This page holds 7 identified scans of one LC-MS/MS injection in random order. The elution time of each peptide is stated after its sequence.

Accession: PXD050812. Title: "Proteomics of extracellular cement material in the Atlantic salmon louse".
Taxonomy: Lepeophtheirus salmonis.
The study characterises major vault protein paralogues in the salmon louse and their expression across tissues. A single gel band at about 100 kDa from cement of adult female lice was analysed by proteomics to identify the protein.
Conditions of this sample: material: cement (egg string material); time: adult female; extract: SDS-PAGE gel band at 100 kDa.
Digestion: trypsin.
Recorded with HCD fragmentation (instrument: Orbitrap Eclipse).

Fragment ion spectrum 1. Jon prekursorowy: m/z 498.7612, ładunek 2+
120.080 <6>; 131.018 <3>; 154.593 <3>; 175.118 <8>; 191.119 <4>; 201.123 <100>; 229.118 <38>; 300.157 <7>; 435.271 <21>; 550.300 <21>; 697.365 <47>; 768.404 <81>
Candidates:
* DLAFDFIR (0.99)
Annotation:
* 175.118 = y1
* 435.271 = y3
* 550.300 = y4
* 697.365 = y5
* 768.404 = y6
* 229.118 = b2
* 300.157 = b3
* 201.123 = a2
* 120.080 = imm F
Recorded at 82.4 min

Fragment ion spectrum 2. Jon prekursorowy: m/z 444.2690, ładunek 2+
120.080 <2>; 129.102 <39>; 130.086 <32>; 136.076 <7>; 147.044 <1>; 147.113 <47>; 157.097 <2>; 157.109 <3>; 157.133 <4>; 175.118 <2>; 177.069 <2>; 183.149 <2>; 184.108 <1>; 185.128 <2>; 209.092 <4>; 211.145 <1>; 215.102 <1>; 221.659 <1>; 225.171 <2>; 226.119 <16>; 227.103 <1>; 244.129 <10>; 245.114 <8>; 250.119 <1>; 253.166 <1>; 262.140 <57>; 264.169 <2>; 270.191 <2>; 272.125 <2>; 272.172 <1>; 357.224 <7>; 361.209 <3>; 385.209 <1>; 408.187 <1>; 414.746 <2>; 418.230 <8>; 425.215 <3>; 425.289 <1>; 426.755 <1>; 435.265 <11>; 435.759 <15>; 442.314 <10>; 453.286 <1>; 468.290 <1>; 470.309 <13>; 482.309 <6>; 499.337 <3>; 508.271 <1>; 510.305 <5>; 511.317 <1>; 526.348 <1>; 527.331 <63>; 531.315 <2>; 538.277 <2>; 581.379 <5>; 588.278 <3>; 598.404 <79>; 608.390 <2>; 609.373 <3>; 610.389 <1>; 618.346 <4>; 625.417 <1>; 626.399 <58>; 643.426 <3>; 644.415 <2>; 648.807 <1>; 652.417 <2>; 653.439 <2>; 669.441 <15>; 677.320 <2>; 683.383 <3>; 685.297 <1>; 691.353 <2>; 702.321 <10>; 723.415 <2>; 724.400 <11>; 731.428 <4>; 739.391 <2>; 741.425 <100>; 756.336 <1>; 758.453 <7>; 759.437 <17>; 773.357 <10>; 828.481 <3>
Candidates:
* RLSIGVDK (0.99)
Annotation:
* 147.113 = y1
* 262.140 = y2
* 361.209 = y3
* 418.230 = y4
* 531.315 = y5
* 618.346 = y6
* 731.428 = y7
* 270.191 = b2
* 357.224 = b3
* 470.309 = b4
* 527.331 = b5
* 264.169 = b5 2+
* 626.399 = b6
* 741.425 = b7
* 129.102 = y1-H2O
* 130.086 = y1-NH3
* 244.129 = y2-H2O
* 245.114 = y2-NH3
* 253.166 = b2-NH3
* 453.286 = b4-NH3
* 510.305 = b5-NH3
* 608.390 = b6-H2O
* 609.373 = b6-NH3
* 723.415 = b7-H2O
* 724.400 = b7-NH3
* 442.314 = a4
* 499.337 = a5
* 598.404 = a6
* 435.265 = precursor-H2O 2+
* 435.759 = precursor-NH3 2+
* 157.097 = internal GV
* 215.102 = internal VD
* 272.125 = internal GVD
* 385.209 = internal IGVD
Recorded at 22.0 min

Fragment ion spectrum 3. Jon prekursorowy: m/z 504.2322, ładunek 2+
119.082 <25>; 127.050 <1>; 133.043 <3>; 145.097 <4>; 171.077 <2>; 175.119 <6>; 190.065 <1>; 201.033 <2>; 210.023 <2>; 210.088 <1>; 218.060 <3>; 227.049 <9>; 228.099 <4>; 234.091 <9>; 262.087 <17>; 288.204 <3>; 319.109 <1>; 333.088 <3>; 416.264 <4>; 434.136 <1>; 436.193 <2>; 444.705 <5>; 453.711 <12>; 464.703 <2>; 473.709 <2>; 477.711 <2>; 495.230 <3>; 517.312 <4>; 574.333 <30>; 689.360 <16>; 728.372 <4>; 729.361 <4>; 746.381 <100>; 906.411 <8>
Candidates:
* TC(cam)GDGTQIR (0.99)
Annotation:
* 175.119 = y1
* 288.204 = y2
* 416.264 = y3
* 517.312 = y4
* 574.333 = y5
* 689.360 = y6
* 746.381 = y7
* 906.411 = y8
* 453.711 = y8 2+
* 262.087 = b2
* 319.109 = b3
* 434.136 = b4
* 728.372 = y7-H2O
* 729.361 = y7-NH3
* 444.705 = y8-H2O 2+
* 234.091 = a2
* 495.230 = precursor-H2O 2+
* 190.065 = internal C(cam)G-CO
* 218.060 = internal C(cam)G
* 333.088 = internal C(cam)GD
* 133.043 = imm C(cam)
Recorded at 17.0 min

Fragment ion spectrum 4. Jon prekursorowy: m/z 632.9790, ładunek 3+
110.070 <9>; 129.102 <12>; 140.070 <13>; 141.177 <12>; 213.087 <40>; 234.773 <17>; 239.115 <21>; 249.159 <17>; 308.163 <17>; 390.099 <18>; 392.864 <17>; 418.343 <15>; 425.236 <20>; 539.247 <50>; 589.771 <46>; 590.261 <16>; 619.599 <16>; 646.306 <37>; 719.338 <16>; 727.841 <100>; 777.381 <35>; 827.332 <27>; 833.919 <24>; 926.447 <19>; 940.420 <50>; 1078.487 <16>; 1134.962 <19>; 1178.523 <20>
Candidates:
* ETLVYLTHLDYGDTEK (0.99)
Annotation:
* 827.332 = y7
* 940.420 = y8
* 539.247 = y9 2+
* 1178.523 = y10
* 589.771 = y10 2+
* 646.306 = y11 2+
* 727.841 = y12 2+
* 777.381 = y13 2+
* 833.919 = y14 2+
* 129.102 = y1-H2O
* 719.338 = y12-NH3 2+
* 213.087 = b2-H2O
* 425.236 = b4-H2O
* 239.115 = internal TH
* 110.070 = imm H
Recorded at 60.9 min

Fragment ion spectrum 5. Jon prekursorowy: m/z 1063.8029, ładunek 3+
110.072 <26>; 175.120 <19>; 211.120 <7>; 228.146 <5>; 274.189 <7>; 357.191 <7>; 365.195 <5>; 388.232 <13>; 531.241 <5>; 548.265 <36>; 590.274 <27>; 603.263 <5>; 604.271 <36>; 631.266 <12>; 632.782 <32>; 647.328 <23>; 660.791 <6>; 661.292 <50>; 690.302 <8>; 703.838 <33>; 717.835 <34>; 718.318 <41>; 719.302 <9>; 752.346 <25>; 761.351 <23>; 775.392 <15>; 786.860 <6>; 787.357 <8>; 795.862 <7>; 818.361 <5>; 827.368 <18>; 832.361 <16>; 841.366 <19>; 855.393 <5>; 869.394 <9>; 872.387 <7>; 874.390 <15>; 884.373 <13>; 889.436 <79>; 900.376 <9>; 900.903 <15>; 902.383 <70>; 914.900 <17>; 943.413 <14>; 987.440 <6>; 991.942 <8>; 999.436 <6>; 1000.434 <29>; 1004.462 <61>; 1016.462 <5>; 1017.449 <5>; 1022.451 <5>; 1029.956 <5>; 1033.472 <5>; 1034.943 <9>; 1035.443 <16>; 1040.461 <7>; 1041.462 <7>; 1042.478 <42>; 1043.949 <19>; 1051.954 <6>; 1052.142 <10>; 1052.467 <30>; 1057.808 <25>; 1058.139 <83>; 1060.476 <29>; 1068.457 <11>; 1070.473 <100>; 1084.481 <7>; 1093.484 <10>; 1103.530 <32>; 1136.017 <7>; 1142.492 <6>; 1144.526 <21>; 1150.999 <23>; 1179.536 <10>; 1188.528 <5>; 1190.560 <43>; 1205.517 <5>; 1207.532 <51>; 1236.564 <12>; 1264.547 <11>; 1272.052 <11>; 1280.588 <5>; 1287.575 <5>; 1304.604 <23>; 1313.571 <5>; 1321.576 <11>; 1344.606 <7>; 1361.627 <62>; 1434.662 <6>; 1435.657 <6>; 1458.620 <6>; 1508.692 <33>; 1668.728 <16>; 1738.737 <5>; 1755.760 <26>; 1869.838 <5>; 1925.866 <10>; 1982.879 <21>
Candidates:
* AREC(cam)NSPSPAHGGLSC(cam)FGNSVDNQVC(cam)NVR (0.99)
Annotation:
* 175.120 = y1
* 274.189 = y2
* 388.232 = y3
* 548.265 = y4
* 647.328 = y5
* 775.392 = y6
* 889.436 = y7
* 1004.462 = y8
* 1103.530 = y9
* 1190.560 = y10
* 1304.604 = y11
* 1361.627 = y12
* 1508.692 = y13
* 1668.728 = y14
* 1755.760 = y15
* 1925.866 = y17
* 1982.879 = y18
* 991.942 = y18 2+
* 1060.476 = y19 2+
* 1144.526 = y21 2+
* 1236.564 = y23 2+
* 228.146 = b2
* 357.191 = b3
* 631.266 = b5
* 902.383 = b8
* 999.436 = b9
* 1070.473 = b10
* 1207.532 = b11
* 604.271 = b11 2+
* 1264.547 = b12
* 632.782 = b12 2+
* 1321.576 = b13
* 661.292 = b13 2+
* 1434.662 = b14
* 717.835 = b14 2+
* 761.351 = b15 2+
* 841.366 = b16 2+
* 914.900 = b17 2+
* 943.413 = b18 2+
* 1000.434 = b19 2+
* 1043.949 = b20 2+
* 1093.484 = b21 2+
* 1150.999 = b22 2+
* 1272.052 = b24 2+
* 1458.620 = b27 2+
* 531.241 = y4-NH3
* 987.440 = y8-NH3
* 1287.575 = y11-NH3
* 1344.606 = y12-NH3
* 1738.737 = y15-NH3
* 1136.017 = y21-NH3 2+
* 1179.536 = y22-NH3 2+
* 211.120 = b2-NH3
* 884.373 = b8-H2O
* 1052.467 = b10-H2O
* 752.346 = b15-H2O 2+
* 832.361 = b16-H2O 2+
* 1034.943 = b20-H2O 2+
* 1035.443 = b20-NH3 2+
* 1084.481 = b21-H2O 2+
* 1142.492 = b22-NH3 2+
* 874.390 = a8
* 1042.478 = a10
* 1057.808 = precursor-H2O 3+
* 1058.139 = precursor-NH3 3+
* 365.195 = internal HGGL
* 110.072 = imm H
* 1435.657 = b14 iso1
Recorded at 37.6 min

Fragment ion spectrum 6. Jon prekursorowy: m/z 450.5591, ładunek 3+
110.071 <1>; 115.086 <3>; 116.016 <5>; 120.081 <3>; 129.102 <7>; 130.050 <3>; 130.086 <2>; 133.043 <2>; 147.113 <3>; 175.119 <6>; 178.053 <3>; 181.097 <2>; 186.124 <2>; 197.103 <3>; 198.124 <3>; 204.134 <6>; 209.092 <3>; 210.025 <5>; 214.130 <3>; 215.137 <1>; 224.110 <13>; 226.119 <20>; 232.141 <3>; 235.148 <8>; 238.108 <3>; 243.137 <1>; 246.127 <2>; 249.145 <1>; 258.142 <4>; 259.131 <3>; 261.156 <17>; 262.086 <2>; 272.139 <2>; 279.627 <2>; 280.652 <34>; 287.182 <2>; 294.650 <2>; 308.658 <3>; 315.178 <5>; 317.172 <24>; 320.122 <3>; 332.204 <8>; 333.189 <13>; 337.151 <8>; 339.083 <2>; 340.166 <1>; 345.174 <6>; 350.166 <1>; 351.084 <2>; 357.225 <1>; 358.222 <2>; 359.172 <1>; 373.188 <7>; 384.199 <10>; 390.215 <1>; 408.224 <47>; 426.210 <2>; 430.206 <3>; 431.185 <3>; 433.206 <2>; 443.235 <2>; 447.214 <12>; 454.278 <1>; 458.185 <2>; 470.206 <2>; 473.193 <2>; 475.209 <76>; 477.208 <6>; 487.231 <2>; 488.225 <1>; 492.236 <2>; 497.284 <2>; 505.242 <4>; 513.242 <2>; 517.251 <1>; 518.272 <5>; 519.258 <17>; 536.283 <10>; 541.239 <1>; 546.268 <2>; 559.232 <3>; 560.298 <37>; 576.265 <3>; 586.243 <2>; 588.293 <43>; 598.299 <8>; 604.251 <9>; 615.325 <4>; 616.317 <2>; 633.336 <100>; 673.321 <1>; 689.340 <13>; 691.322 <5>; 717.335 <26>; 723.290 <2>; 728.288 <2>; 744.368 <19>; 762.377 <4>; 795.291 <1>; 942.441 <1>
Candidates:
* GRTC(cam)IEPQFGGK (0.99)
Annotation:
* 147.113 = y1
* 204.134 = y2
* 261.156 = y3
* 408.224 = y4
* 536.283 = y5
* 633.336 = y6
* 317.172 = y6 2+
* 762.377 = y7
* 214.130 = b2
* 315.178 = b3
* 475.209 = b4
* 238.108 = b4 2+
* 588.293 = b5
* 294.650 = b5 2+
* 717.335 = b6
* 359.172 = b6 2+
* 942.441 = b8
* 129.102 = y1-H2O
* 130.086 = y1-NH3
* 186.124 = y2-H2O
* 390.215 = y4-H2O
* 519.258 = y5-NH3
* 308.658 = y6-NH3 2+
* 744.368 = y7-H2O
* 197.103 = b2-NH3
* 458.185 = b4-NH3
* 350.166 = b6-H2O 2+
* 287.182 = a3
* 447.214 = a4
* 560.298 = a5
* 689.340 = a6
* 198.124 = internal PQ-CO
* 226.119 = internal PQ
* 262.086 = internal TC(cam)
* 373.188 = internal PQF
* 430.206 = internal PQFG
* 487.231 = internal PQFGG
* 120.081 = imm F
* 133.043 = imm C(cam)
Recorded at 23.3 min

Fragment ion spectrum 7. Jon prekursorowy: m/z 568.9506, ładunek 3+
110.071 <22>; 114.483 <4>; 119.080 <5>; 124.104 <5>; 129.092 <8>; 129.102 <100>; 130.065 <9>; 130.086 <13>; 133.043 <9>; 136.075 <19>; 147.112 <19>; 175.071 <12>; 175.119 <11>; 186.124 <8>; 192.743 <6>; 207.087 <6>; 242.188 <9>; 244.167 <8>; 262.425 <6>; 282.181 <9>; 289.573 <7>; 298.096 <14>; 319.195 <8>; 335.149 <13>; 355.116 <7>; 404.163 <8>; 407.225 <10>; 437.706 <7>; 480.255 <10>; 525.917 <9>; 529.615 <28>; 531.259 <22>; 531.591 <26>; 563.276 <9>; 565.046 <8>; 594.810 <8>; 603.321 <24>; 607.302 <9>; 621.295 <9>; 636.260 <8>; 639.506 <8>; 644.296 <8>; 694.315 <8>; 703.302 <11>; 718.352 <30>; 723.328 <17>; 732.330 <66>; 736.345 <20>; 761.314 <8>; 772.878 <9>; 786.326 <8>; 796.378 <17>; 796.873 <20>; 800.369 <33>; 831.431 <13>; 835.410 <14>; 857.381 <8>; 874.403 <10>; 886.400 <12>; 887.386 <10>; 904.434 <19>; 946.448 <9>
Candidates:
* IKC(cam)DKNDIDFHTAK (0.99)
Annotation:
* 147.112 = y1
* 319.195 = y3
* 603.321 = y5
* 718.352 = y6
* 831.431 = y7
* 946.448 = y8
* 732.330 = y12 2+
* 796.378 = y13 2+
* 242.188 = b2
* 874.403 = b7
* 437.706 = b7 2+
* 129.102 = y1-H2O
* 130.086 = y1-NH3
* 723.328 = y12-H2O 2+
* 857.381 = b7-NH3
* 563.276 = precursor-NH3 3+
* 110.071 = imm H
* 133.043 = imm C(cam)
* 796.873 = y13 2+ iso1
Recorded at 19.1 min